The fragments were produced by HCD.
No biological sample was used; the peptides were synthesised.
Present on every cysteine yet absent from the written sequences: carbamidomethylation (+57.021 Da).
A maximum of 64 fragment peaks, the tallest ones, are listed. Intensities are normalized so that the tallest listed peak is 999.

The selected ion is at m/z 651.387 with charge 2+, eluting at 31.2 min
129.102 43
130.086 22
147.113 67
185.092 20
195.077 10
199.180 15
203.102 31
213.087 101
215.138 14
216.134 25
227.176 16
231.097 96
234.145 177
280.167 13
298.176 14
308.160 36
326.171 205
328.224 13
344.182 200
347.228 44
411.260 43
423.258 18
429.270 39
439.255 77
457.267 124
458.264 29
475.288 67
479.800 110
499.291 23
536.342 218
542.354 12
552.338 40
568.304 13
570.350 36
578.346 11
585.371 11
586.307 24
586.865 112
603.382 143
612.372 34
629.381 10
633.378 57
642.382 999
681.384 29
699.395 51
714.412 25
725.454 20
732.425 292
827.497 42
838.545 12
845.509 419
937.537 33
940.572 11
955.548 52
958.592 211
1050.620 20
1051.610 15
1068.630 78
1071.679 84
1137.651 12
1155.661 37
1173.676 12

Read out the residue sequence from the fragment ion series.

Since the precursor at m/z 651.387 has charge 2+, its neutral mass is 1300.759 Da.

y series read C-terminus first; origin at water plus a proton (19.018):
y1 147.113: +128.095 = K
y2 234.145: +87.032 = S
y3 347.228: +113.083 = L/I
y4 475.288: +128.060 = Q
y5 603.382: +128.094 = K
y6 732.425: +129.043 = E
y7 845.509: +113.084 = L/I
y8 958.592: +113.083 = L/I
y9 1071.679: +113.087 = L/I
From the last y ion to the whole peptide (MH+): 230.09 = a gap that may be E + T (this step gives no order)

b ions, from the N-terminus, starting at a proton (1.007):
b2 231.097: +230.090 = a gap that may be E + T, or M + V (this step gives no order)
b3 344.182: +113.085 = L/I
b4 457.267: +113.085 = L/I
b5 570.350: +113.083 = L/I
b6 699.395: +129.045 = E
b8 955.548: +256.153 = a gap that may be K + Q (this step gives no order)
b9 1068.630: +113.082 = L/I
b10 1155.661: +87.031 = S
Spacing between the final b ion and MH+ minus water: 128.10 = K

Reading, N- to C-terminus: {230.090}LLLEKQLSK (unresolved stretches are given as masses). L is written for L/I.

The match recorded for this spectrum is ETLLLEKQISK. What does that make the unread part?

ET accounts for the 230.090 gap (calc. 230.090).
Peptide mass: 1300.760 Da (calculated).

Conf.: confident, 99%
Identified fragments:
m/z 129.102: y1-H2O
m/z 130.086: y1-NH3
m/z 147.113: y1
m/z 199.180: int LL-CO
m/z 203.102: a2
m/z 213.087: b2-H2O
m/z 215.138: int TL
m/z 216.134: y2-H2O
m/z 227.176: int LL
m/z 231.097: b2
m/z 234.145: y2
m/z 326.171: b3-H2O
m/z 328.224: int TLL
m/z 344.182: b3
m/z 347.228: y3
m/z 423.258: y7 2+
m/z 429.270: a4
m/z 439.255: b4-H2O
m/z 457.267: b4
m/z 458.264: y4-NH3
m/z 475.288: y4
m/z 479.800: y8 2+
m/z 499.291: int LEKQ
m/z 536.342: y9 2+
m/z 542.354: a5
m/z 552.338: b5-H2O
m/z 570.350: b5
m/z 585.371: y5-H2O
m/z 586.865: y10 2+
m/z 603.382: y5
m/z 642.382: prec-H2O 2+
m/z 681.384: b6-H2O
m/z 699.395: b6
m/z 714.412: y6-H2O
m/z 732.425: y6
m/z 845.509: y7
m/z 937.537: b8-H2O
m/z 955.548: b8
m/z 958.592: y8
m/z 1050.620: b9-H2O
m/z 1051.610: b9-NH3
m/z 1068.630: b9
m/z 1071.679: y9
m/z 1137.651: b10-H2O
m/z 1155.661: b10